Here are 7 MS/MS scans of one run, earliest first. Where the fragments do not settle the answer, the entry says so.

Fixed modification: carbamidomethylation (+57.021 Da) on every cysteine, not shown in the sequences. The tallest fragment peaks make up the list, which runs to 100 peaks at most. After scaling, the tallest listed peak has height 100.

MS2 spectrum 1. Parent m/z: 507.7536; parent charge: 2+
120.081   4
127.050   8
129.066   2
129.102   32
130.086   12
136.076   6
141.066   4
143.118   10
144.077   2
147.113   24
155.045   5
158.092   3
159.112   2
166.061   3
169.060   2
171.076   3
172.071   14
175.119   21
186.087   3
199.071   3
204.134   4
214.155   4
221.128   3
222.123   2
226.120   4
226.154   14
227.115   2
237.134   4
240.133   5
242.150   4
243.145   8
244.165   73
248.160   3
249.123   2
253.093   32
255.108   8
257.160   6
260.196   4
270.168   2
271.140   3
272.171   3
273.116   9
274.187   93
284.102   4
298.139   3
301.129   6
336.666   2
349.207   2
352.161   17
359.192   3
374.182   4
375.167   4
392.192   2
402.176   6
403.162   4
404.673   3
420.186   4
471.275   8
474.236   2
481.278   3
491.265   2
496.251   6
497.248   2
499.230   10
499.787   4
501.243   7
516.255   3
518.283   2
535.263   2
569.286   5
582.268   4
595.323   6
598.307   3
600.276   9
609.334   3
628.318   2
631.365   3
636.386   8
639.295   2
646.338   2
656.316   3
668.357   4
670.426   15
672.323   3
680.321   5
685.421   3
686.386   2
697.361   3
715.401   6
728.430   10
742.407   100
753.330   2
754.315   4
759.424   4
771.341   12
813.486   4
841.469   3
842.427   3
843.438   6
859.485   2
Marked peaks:
147.113  y1
244.165  y2
359.192  y3
496.251  y4
595.323  y5
843.438  y7
172.071  b2
273.116  b3
420.186  b4
656.316  b6
771.341  b7
129.102  y1-H2O
130.086  y1-NH3
226.154  y2-H2O
155.045  b2-NH3
255.108  b3-H2O
402.176  b4-H2O
403.162  b4-NH3
501.243  b5-H2O
753.330  b7-H2O
754.315  b7-NH3
144.077  a2
392.192  a4
628.318  a6
352.161  VHD internal
499.230  FVHD internal
120.081  immonium F
Peptide call: GNTFVHDPK
Assignment confidence: almost certain, 99%

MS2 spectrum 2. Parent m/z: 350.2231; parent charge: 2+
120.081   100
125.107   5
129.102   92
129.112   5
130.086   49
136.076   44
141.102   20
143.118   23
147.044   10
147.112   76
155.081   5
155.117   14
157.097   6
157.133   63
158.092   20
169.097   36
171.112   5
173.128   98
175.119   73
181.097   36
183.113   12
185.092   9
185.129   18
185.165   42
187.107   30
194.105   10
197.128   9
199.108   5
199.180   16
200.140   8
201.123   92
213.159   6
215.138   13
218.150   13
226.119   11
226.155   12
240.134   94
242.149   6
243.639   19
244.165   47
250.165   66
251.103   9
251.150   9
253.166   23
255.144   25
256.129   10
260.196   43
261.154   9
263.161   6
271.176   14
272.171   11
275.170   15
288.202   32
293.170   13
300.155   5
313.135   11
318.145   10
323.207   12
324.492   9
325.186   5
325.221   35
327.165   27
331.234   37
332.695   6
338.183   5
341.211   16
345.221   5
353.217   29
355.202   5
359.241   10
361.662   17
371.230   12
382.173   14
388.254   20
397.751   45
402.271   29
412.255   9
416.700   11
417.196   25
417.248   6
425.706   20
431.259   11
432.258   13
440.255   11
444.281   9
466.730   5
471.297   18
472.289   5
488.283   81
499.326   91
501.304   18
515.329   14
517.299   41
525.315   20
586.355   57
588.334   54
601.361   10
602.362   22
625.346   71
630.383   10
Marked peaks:
147.112  y1
260.196  y2
331.234  y3
402.271  y4
499.326  y5
250.165  y5++
586.355  y6
201.123  b2
440.255  b5
129.102  y1-H2O
130.086  y1-NH3
183.113  b2-H2O
173.128  a2
412.255  a5
240.134  PAA internal
256.129  SPA internal
327.165  SPAA internal
353.217  PAAL internal
Peptide call: ISPAALK
Assignment confidence: almost certain, 99%

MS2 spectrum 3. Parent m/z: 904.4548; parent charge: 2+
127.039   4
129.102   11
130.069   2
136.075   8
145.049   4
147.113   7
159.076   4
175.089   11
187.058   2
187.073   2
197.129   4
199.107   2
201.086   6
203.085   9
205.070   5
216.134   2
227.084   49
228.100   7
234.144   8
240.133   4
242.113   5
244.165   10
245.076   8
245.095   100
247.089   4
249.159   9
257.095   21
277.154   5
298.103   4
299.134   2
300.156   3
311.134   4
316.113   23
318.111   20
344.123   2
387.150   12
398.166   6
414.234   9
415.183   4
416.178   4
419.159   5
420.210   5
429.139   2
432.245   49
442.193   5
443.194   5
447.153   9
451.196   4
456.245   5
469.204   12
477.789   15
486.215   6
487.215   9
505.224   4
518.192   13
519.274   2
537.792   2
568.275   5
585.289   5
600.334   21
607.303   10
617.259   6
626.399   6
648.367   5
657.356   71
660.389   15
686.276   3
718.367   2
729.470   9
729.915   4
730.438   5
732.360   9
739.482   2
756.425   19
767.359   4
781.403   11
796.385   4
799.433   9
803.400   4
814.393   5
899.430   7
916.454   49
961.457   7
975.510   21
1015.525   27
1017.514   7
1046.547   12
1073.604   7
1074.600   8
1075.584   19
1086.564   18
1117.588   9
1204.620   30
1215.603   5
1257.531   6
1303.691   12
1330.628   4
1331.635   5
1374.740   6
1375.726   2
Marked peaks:
147.113  y1
244.165  y2
648.367  y5
975.510  y8
1046.547  y9
1117.588  y10
1204.620  y11
1303.691  y12
1374.740  y13
505.224  b6
129.102  y1-H2O
228.100  b3-H2O
416.178  b5-H2O
487.215  b6-H2O
Peptide call: SSASTAVSAAPTEKEFPK
Assignment confidence: highly likely, 90%

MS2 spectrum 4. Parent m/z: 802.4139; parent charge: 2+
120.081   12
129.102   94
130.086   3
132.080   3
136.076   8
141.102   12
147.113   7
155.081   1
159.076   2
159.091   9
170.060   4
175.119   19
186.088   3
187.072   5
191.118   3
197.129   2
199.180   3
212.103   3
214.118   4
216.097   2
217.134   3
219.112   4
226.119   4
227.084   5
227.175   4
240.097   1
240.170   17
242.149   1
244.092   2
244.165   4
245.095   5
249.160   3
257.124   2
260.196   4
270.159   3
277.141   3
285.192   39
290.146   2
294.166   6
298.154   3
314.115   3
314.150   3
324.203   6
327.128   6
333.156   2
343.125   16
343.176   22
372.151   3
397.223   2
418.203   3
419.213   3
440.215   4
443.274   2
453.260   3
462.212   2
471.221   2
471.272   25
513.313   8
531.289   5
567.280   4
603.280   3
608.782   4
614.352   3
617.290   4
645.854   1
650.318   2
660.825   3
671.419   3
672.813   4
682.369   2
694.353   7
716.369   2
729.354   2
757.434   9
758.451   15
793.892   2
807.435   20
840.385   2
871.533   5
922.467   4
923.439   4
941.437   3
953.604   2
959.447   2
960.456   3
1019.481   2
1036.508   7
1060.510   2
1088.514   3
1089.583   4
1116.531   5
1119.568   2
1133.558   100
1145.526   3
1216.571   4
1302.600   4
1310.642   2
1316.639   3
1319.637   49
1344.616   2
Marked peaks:
147.113  y1
260.196  y2
694.353  y6
922.467  y8
1133.558  y10
567.280  y10++
471.272  b4
682.369  b6
1344.616  b12
672.813  b12++
729.354  b13++
129.102  y1-H2O
130.086  y1-NH3
1116.531  y10-NH3
298.154  b3-NH3
453.260  b4-H2O
1316.639  a12
793.892  precursor-NH3++
440.215  NPVE internal
Peptide call: RASRNPVESAM[Oxidation]ELK
Assignment confidence: more likely than not, 70%
Not ruled out: RASRPNVESAM[Oxidation]ELK (less likely, 10%)

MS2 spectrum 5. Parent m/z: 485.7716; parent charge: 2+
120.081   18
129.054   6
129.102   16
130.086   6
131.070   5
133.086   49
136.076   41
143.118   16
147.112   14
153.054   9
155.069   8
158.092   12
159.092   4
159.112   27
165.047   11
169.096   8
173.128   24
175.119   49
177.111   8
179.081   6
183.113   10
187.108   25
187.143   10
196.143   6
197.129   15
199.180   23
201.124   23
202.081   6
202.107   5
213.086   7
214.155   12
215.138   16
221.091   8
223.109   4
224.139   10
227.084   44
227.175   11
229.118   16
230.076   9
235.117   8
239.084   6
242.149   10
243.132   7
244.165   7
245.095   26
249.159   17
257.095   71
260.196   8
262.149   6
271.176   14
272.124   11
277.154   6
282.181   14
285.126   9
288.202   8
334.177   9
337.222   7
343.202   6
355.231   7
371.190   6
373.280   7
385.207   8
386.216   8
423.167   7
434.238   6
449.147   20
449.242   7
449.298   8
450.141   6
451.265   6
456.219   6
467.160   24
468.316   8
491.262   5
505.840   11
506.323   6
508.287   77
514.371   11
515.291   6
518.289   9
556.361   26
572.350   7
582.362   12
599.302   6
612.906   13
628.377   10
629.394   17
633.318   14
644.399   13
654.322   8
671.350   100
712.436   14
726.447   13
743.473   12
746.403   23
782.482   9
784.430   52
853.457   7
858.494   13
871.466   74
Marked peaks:
175.119  y1
288.202  y2
451.265  y3
508.287  y4
671.350  y5
784.430  y6
871.466  y7
187.108  b2
158.092  y1-NH3
271.176  y2-NH3
434.238  y3-NH3
491.262  y4-NH3
654.322  y5-NH3
853.457  y7-H2O
169.096  b2-H2O
282.181  b3-H2O
159.112  a2
334.177  LYG internal
136.076  immonium Y
Peptide call: VSLYGYLR
Assignment confidence: almost certain, 99%

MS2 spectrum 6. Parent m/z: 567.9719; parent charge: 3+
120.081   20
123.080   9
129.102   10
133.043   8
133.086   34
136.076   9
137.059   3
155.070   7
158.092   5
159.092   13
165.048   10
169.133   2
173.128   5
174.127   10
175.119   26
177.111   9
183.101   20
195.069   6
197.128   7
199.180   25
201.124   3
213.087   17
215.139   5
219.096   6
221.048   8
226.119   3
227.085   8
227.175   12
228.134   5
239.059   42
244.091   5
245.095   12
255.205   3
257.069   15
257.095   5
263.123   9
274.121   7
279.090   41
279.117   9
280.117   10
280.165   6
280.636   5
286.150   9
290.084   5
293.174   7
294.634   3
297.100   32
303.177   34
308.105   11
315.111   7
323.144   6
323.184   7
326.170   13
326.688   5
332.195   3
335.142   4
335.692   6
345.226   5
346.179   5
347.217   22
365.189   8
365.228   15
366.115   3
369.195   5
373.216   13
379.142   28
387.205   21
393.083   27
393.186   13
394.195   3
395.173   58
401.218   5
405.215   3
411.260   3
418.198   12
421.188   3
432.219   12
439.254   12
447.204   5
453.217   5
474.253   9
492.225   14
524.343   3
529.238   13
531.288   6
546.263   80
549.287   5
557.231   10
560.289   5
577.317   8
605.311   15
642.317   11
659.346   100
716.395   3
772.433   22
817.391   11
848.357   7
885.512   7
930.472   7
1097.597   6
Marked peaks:
175.119  y1
418.198  y3
531.288  y4
659.346  y5
772.433  y6
885.512  y7
817.391  b7
930.472  b8
158.092  y1-NH3
642.317  y5-NH3
Peptide call: EAM[Oxidation]EARLLLQLQDR
Assignment confidence: more likely than not, 80%
Not ruled out: EAM[Oxidation]EARLLLQLDQR (less likely, 5%)

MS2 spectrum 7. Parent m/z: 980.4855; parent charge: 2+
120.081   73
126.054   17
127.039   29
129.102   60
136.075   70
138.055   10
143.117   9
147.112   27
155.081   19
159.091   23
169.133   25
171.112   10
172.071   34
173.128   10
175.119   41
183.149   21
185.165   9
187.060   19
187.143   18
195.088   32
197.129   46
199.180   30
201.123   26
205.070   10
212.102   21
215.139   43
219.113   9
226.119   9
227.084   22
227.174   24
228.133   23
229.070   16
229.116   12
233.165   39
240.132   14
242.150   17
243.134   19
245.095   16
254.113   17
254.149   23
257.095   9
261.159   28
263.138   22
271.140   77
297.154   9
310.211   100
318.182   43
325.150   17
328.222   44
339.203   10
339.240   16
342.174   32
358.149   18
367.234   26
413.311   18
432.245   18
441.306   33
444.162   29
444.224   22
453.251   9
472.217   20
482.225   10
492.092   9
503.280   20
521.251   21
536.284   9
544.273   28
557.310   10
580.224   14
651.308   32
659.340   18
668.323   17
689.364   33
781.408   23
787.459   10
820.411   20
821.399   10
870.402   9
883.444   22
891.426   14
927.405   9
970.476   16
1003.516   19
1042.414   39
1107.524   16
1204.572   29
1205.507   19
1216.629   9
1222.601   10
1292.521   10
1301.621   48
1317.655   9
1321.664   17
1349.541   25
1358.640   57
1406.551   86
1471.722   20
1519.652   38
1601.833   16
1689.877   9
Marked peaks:
147.112  y1
432.245  y4
503.280  y5
689.364  y6
820.411  y7
891.426  y8
1107.524  y10
1204.572  y11
1301.621  y12
651.308  y12++
1358.640  y13
1471.722  y14
172.071  b2
271.140  b3
342.174  b4
659.340  b7
129.102  y1-H2O
254.113  b3-NH3
325.150  b4-NH3
472.217  b5-NH3
228.133  GVA internal
242.150  ALG internal
318.182  VAF internal
482.225  PPSEA internal
120.081  immonium F
159.091  immonium W
Peptide call: NGVAFLGPPSEAMWALGDK
Assignment confidence: almost certain, 99%

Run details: The sample was sourced from Homo sapiens. BioID proximity labelling was used to assess how SUMOylation of the glucocorticoid receptor affects its protein-protein interactions. HEK293 Flp-In T-REx cells expressing a BirA*-fused SUMOylation-deficient GR mutant (K277,293,703R) were treated with dexamethasone or ethanol vehicle together with biotin, in triplicate. Sample conditions: strain: Flp-In 293 T-REx; material: cells; genotype: BirA*-GR3KR SUMOylation-deficient glucocorticoid receptor (K277,293,703R), tetracycline-inducible; treatment: vehicle (ethanol); time: 6 h; extract: Strep-Tactin biotin pull-down. Protein digestion was performed with trypsin. Precursors were fragmented using HCD; instrument: LTQ Orbitrap Elite.